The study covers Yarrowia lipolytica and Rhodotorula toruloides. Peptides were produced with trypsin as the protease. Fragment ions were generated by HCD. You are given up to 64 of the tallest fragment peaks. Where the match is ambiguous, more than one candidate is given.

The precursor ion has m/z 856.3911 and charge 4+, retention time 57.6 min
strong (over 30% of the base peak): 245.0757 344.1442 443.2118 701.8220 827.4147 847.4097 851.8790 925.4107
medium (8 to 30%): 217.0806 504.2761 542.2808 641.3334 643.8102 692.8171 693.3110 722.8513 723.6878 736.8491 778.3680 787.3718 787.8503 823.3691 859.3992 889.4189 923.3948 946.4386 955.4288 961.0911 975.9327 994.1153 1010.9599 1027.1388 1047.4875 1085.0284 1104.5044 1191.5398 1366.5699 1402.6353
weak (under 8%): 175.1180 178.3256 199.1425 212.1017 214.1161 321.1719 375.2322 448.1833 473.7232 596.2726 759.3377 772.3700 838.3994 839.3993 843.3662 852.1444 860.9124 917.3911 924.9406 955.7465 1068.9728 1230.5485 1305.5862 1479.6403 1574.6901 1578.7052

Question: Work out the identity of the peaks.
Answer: 175.1180: y1 | 375.2322: y3 | 504.2761: y4 | 641.3334: y5 | 321.1719: y5^2 | 772.3700: y6 | 859.3992: y7 | 946.4386: y8 | 473.7232: y8^2 | 1047.4875: y9 | 1104.5044: y10 | 1191.5398: y11 | 596.2726: y11^2 | 1305.5862: y12 | 1402.6353: y13 | 701.8220: y13^2 | 759.3377: y14^2 | 1574.6901: y15 | 787.8503: y15^2 | 823.3691: y16^2 | 851.8790: y17^2 | 925.4107: y18^2 | 975.9327: y19^2 | 1068.9728: y20^2 | 1230.5485: y23^2 | 923.3948: y26^3 | 961.0911: y27^3 | 994.1153: y28^3 | 1027.1388: y29^3 | 245.0757: b2 | 344.1442: b3 | 443.2118: b4 | 542.2808: b5 | 643.8102: b12^2 | 736.8491: b13^2 | 787.3718: b14^2 | 860.9124: b15^2 | 889.4189: b16^2 | 924.9406: b17^2 | 1010.9599: b19^2 | 692.8171: y13-H2O^2 | 693.3110: y13-NH3^2 | 843.3662: y17-NH3^2 | 778.3680: b14-H2O^2 | 217.0806: a2 | 852.1444: parent-NH3^4 | 199.1425: VV internal | 212.1017: PN internal

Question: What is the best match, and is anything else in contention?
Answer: DEVVVIGNHHDAWTFGAGDPNSGTSSMHETVR
ID confidence: 99%

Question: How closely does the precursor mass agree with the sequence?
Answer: The calculated m/z equals 856.3918; accordingly, the error equals -0.8 ppm.

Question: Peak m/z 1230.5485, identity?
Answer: mz=1230.5485; ion=y23^2; description=the last 23 residues (HDAWTFGAGDPNSGTSSMHETVR), charge 2+

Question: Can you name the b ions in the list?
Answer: b2, b3, b4, b5, b12, b13, b14, b15, b16, b17 and b19.